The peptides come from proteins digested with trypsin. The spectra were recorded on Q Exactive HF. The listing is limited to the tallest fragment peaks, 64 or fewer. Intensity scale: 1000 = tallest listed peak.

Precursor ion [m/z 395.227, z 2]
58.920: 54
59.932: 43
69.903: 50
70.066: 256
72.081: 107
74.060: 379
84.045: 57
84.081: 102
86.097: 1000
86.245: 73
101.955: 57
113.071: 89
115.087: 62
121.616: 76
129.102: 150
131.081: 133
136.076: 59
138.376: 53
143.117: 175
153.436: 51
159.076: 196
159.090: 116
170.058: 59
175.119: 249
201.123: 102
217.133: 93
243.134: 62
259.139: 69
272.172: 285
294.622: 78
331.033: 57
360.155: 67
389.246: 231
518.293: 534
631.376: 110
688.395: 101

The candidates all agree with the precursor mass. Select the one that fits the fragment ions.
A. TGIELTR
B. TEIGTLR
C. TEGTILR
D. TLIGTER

TGIELTR, labeled A.

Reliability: 99%
Peak annotations: 86.097 is immonium L/I, 518.293 is y4, 74.060 is a1, 175.119 is y1, 389.246 is y3, 159.076 is b2, 131.081 is a2, 631.376 is y5, 688.395 is y6, 259.139 is y2-NH3, 243.134 is IE internal, 84.045 is immonium E-H2O